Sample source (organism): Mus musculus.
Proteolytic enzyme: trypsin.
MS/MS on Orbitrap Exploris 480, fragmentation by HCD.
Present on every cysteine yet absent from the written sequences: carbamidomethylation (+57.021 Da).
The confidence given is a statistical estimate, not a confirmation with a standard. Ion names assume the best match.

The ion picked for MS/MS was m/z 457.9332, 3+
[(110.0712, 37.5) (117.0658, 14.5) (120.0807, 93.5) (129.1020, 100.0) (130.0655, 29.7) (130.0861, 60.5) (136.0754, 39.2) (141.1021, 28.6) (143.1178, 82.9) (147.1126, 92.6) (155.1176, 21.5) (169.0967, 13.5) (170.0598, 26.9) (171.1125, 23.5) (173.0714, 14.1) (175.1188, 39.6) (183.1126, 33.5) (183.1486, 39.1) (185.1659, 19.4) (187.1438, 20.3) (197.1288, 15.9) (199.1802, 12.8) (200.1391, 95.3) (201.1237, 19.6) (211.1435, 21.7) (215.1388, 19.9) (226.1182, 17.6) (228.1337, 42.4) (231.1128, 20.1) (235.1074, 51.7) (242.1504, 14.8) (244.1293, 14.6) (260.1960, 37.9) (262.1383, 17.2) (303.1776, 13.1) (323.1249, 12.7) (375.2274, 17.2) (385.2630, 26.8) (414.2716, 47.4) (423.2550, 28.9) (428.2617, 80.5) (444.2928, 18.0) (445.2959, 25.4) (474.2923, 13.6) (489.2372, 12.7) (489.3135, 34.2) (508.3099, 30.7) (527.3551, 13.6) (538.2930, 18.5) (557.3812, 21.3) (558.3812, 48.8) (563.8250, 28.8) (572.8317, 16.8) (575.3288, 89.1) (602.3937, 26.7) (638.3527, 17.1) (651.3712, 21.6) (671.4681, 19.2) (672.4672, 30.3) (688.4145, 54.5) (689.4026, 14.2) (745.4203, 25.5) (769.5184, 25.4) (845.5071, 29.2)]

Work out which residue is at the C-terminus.
It is lysine (K).

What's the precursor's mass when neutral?
1370.778 Da. Working: subtract the proton mass 1.00728 from the m/z, then multiply by 3.

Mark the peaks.
147.1126 is y1+ +K | 260.1960 is y2+ +L | 845.5071 is y7+ | 423.2550 is y7++ | 508.3099 is y9++ +GI | 572.8317 is y10++ +E | 228.1337 is b2+ +NI | 129.1020 is y1-H2O+ | 130.0861 is y1-NH3+ | 563.8250 is y10-H2O++ | 200.1391 is a2+

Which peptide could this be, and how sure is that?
{"NIEGIDKLTQLK": 0.99}

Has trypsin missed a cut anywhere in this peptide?
Yes; the enzyme missed 1, after K7.

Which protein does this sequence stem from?
Protein phosphatase 1 regulatory subunit 7 (Ppp1r7, Q3UM45), residues 157 to 168.

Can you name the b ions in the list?
b2.

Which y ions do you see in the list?
y1, y2, y7, y9 and y10.